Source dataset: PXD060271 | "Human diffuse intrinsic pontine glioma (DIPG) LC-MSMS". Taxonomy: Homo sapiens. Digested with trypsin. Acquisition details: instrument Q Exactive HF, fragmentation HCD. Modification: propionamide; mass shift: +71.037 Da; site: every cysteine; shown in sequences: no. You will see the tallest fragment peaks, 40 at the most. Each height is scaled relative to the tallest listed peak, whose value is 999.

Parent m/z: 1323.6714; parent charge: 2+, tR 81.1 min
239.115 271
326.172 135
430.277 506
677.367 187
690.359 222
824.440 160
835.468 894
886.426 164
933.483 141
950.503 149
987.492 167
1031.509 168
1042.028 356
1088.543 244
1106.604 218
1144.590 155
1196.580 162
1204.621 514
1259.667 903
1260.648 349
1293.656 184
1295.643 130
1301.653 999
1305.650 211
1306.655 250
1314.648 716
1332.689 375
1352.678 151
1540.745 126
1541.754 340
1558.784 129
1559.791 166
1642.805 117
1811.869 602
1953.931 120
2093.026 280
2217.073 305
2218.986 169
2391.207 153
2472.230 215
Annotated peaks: 430.277 = y_4; 835.468 = y_7; 950.503 = y_8; 1106.604 = y_9; 1332.689 = y_11; 1558.784 = y_13; 1042.028 = y_17 2+; 1204.621 = y_20 2+; 239.115 = b_2; 677.367 = b_6; 824.440 = b_7; 987.492 = b_8; 1088.543 = b_9; 1314.648 = b_11; 1540.745 = b_13; 1811.869 = b_15; 2217.073 = b_18; 2472.230 = b_21; 933.483 = y_8-NH3; 1541.754 = y_13-NH3; 1642.805 = y_14-NH3; 2391.207 = y_20-NH3; 326.172 = internal PVE; 1559.791 = y_13 M+1
Candidates, best first:
* THPVEIFYTPEPERDYLEAAIR (near certain)
Modifications: none; Mass error: +5.9 ppm; Matched intensity: 61%; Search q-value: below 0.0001; Organism: Homo sapiens; Order taken from the database: T1-H2, P3-E5, P10-E11, P12-E13, Y16-E18, A19-I21